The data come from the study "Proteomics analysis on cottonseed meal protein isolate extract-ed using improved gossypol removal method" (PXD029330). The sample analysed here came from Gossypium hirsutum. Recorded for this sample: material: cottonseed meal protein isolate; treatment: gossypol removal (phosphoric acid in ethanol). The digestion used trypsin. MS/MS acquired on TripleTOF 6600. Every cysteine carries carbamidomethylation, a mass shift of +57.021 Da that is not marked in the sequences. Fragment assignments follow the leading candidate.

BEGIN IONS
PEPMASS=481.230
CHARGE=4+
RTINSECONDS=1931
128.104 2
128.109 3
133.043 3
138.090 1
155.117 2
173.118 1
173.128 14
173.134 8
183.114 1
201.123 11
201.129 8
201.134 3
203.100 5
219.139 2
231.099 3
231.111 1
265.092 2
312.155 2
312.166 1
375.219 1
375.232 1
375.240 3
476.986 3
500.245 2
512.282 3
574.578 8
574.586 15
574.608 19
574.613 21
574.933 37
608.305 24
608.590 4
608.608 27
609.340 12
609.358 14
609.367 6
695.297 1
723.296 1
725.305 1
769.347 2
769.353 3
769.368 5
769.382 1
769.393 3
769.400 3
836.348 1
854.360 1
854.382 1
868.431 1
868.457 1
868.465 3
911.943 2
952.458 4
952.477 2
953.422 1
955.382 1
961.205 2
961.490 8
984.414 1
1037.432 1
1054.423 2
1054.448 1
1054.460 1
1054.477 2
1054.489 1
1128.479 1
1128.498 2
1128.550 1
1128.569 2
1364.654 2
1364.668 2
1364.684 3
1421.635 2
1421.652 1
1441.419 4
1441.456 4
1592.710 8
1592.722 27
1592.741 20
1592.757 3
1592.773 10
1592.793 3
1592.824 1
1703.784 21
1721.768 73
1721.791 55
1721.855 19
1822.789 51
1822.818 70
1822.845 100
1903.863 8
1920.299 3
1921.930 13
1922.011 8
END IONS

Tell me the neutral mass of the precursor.
It is 1920.891 Da, since (m/z − 1.00728) × 4 gives that value.

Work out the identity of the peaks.
133.043 is C(cam) immonium | 173.128 is a2 | 183.114 is b2-H2O | 201.123 is b2 | 312.155 is b3-H2O | 375.232 is y3 | 500.245 is y8++ | 574.608 is y15+++ | 609.340 is y5 | 695.297 is b7 | 769.382 is y6 | 868.457 is y7 | 1037.432 is b10-NH3 | 1054.460 is b10 | 1128.550 is y9 | 1364.654 is y11 | 1421.652 is y12 | 1592.741 is y14 | 1703.784 is y15-H2O | 1721.791 is y15 | 1822.845 is y16

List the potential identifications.
VTEGNGHVEMVCPHLSR - 0.99

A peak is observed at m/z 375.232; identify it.
At m/z 375.232 the ion is y3, which denotes the last 3 residues (LSR), charge 1+.

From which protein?
Vicilin GC72-A (P09799), residues 447 to 463 (other genes whose proteins hold it: 2).

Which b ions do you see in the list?
b2, b7 and b10.

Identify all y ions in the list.
y3, y5, y6, y7, y8, y9, y11, y12, y14, y15 and y16.